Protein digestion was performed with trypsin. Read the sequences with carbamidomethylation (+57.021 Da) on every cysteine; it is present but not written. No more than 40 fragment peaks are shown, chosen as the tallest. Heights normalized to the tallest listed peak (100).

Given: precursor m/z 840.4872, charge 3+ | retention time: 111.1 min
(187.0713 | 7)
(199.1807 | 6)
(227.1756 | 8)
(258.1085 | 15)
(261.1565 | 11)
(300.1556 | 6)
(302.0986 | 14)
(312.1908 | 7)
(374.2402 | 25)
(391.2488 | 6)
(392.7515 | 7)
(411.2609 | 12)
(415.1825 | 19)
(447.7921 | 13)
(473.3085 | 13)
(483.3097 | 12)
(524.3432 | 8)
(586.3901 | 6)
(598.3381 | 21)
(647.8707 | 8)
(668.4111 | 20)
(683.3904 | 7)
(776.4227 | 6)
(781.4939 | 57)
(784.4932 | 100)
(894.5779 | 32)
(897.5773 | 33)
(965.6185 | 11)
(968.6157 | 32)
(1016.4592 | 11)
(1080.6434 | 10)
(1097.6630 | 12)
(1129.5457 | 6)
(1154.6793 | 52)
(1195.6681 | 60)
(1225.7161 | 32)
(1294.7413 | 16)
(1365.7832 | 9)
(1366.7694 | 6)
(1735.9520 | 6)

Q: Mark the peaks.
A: 261.1565 [y2], 374.2402 [y3], 473.3085 [y4], 586.3901 [y5], 784.4932 [y7], 392.7515 [y7^2], 897.5773 [y8], 968.6157 [y9], 1097.6630 [y10], 1154.6793 [y11], 1225.7161 [y12], 668.4111 [b6], 781.4939 [b7], 391.2488 [b7^2], 894.5779 [b8], 447.7921 [b8^2], 965.6185 [b9], 483.3097 [b9^2], 1080.6434 [b10], 1195.6681 [b11], 598.3381 [b11^2], 1294.7413 [b12], 647.8707 [b12^2], 1365.7832 [b13], 683.3904 [b13^2], 776.4227 [b15^2], 1735.9520 [b17], 187.0713 [int(AD)], 199.1807 [int(LL-28)], 227.1756 [int(LL)], 258.1085 [int(AGE)], 300.1556 [int(IAD)], 302.0986 [int(ADD)], 312.1908 [int(LPT)], 411.2609 [int(PTLV)], 415.1825 [int(IADD)], 524.3432 [int(PTLVL)]

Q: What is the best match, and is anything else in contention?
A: {"TSRPLLIIADDVAGEALPTLVLNK": "99%"}

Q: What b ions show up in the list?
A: b6, b7, b8, b9, b10, b11, b12, b13, b15 and b17.

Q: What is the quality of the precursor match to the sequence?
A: The calculated m/z is 840.4863, so the error is +1.1 ppm.

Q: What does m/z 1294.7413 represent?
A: m/z 1294.7413 corresponds to b12, i.e. the first 12 residues (TSRPLLIIADDV), charge 1+.